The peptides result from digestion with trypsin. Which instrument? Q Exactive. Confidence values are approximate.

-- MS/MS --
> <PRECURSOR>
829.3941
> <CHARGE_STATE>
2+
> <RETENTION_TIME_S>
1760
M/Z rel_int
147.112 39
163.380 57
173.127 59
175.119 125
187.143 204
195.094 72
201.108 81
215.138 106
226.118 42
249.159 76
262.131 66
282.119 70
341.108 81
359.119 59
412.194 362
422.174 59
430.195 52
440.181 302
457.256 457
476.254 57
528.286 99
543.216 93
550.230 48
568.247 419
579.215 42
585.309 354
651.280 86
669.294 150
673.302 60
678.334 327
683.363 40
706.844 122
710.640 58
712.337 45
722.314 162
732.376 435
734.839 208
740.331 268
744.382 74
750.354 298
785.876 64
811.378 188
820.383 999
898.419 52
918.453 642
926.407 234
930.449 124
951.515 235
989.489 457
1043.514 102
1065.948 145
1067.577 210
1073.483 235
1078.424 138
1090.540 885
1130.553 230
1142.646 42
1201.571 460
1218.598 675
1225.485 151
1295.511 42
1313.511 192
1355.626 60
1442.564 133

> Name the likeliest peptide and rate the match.
SASGHQTAWFGAPGQR (secure, 99%)

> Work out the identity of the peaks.
mz,ion
175.119,y1
457.256,y4
528.286,y5
585.309,y6
732.376,y7
918.453,y8
989.489,y9
1090.540,y10
1218.598,y11
678.334,y12++
706.844,y13++
750.354,y14++
785.876,y15++
440.181,b5
568.247,b6
669.294,b7
740.331,b8
926.407,b9
1073.483,b10
1355.626,b14
1201.571,y11-NH3
422.174,b5-H2O
550.230,b6-H2O
651.280,b7-H2O
722.314,b8-H2O
412.194,a5
712.337,a8
898.419,a9
820.383,p-H2O++
226.118,GAP internal
282.119,SGH internal

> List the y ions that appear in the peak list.
y1, y4, y5, y6, y7, y8, y9, y10, y11, y12, y13, y14 and y15.

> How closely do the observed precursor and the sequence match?
The mass error is -1.2 ppm, as the calculated m/z is 829.3951.